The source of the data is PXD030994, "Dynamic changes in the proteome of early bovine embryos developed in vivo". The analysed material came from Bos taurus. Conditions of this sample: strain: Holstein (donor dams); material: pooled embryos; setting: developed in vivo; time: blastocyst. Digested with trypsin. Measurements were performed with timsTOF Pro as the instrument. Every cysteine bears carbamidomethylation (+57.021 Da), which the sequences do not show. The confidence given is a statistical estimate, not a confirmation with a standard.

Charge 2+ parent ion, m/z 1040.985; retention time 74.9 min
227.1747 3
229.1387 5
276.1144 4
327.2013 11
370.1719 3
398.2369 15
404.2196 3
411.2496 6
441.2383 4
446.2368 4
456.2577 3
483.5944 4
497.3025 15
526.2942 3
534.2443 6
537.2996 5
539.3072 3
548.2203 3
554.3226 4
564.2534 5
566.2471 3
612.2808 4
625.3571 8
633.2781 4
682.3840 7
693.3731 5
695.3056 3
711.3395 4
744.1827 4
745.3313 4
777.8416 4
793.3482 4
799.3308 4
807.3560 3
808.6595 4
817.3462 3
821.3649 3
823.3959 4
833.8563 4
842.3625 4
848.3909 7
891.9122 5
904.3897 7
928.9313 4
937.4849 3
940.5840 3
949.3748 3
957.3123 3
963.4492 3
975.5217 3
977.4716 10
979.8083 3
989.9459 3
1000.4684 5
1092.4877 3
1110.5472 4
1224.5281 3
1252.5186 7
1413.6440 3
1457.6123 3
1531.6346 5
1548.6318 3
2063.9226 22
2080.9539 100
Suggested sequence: NIVAVGAGFCDGLLCGDNTK - 0.99
Modifications: only the fixed ones; Molecular formula: C87H141N25O30S2; Calculated mass: 2079.9718 Da; Matched intensity: 50%; Bond coverage: 11 of 19; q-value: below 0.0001; Observed mass: 2079.955 Da; Stretches of unproven order: N1-V3, G12-L13, L14-C15, G16-K20
Peak identities:
| m/z | ion |
|---|---|
| 2080.9539 | prec+ |
| 398.2369 | b4+ |
| 497.3025 | b5+ |
| 327.2013 | b3+ |
| 977.4716 | y9+ |
| 625.3571 | b7+ |
| 682.3840 | b8+ |
| 1252.5186 | y11+ |
| 534.2443 | y5+ |
| 537.2996 | b6-NH3+ |
| 554.3226 | b6+ |
| 842.3625 | y16++ |
| 833.8563 | y16-NH3++ |
| 807.3560 | y7+ |
| 1092.4877 | y10+ |